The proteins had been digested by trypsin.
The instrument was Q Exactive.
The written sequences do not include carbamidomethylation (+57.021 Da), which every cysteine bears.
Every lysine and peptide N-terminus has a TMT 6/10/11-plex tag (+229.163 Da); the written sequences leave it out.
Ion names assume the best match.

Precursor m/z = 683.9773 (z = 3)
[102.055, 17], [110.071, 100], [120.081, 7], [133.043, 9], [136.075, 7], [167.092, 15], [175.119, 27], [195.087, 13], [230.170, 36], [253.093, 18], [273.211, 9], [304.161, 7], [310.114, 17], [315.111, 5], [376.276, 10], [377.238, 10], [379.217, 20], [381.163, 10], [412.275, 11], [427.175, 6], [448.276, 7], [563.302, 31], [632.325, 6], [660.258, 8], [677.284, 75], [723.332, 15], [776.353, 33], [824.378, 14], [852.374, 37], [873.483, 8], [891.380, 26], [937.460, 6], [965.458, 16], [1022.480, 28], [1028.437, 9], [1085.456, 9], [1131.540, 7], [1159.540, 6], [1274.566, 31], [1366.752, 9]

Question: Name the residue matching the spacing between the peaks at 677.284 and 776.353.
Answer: Difference 99.069, in line with valine (V) (residue mass 99.068).

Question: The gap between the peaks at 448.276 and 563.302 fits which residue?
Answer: gap=115.026; residue=aspartate (D); residue mass=115.027

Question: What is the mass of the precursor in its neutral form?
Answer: Evaluating 3 × (m/z − 1.00728) gives 2048.910 Da.

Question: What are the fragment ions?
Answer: y1 175.12, y6 677.28, y7 776.35, y8 891.38, y9 1028.44, y10 1085.46, b1 377.24, b2 448.28, b3 563.30, b4 723.33, b5 852.37, b6 965.46, b7 1022.48, b8 1159.54, b9 1274.57, y6-NH3 660.26, a5 824.38, a6 937.46, a8 1131.54, int(GH-CO) 167.09, int(GH) 195.09, int(HD) 253.09, int(GHD) 310.11, int(PGC) 315.11, immonium E 102.06, immonium H 110.07, immonium F 120.08, immonium C(cam) 133.04, intact tag 230.17

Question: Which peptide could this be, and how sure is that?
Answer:
- FADCELGHDVPGCGMR - 99%

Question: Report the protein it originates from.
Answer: DUF885 domain-containing protein (NEMVEDRAFT_v1g203853, A7RY40), residues 772 to 787.

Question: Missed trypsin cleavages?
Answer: It has none.